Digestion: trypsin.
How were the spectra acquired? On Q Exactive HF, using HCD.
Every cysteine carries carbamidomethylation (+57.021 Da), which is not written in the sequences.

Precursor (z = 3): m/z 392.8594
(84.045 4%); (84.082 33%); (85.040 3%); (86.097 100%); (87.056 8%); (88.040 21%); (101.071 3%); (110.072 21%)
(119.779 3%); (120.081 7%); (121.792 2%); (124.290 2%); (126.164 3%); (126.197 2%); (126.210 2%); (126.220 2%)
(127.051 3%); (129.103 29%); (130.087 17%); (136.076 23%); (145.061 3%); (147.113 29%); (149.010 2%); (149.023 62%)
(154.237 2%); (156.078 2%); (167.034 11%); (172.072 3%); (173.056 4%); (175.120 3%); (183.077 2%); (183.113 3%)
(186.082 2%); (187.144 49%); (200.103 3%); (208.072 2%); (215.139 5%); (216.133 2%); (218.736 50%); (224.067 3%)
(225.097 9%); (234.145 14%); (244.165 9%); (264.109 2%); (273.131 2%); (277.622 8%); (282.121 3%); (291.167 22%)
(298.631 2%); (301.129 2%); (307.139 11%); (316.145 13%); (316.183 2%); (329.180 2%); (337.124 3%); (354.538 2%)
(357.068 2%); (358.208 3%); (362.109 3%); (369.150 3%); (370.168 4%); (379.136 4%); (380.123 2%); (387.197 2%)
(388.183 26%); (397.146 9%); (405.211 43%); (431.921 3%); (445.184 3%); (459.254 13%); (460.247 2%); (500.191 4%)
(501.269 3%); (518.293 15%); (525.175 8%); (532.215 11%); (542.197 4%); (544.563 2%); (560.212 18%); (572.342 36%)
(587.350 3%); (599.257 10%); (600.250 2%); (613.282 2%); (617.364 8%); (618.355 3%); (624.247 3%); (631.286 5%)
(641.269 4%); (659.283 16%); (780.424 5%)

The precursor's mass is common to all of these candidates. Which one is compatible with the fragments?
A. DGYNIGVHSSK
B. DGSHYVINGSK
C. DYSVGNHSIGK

Candidate B.

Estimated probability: 99%
Peak labels: immonium K-NH3 84.082 | immonium L/I 86.097 | immonium N 87.056 | a1 88.040 | immonium H 110.072 | y1-H2O 129.103 | y1-NH3 130.087 | immonium Y 136.076 | a2 145.061 | y1 147.113 | int NG 172.072 | b2 173.056 | y2-H2O 216.133 | int SH 225.097 | y2 234.145 | int GSH-H2O 264.109 | int GSH 282.121 | y3 291.167 | int HY 301.129 | a4 369.150 | b4-H2O 379.136 | y4-H2O 387.197 | y4-NH3 388.183 | b4 397.146 | y4 405.211 | int GSHY 445.184 | y5-NH3 501.269 | y5 518.293 | a5 532.215 | b5-H2O 542.197 | b5 560.212 | y6 617.364 | a6 631.286 | b6-H2O 641.269 | b6 659.283 | y7 780.424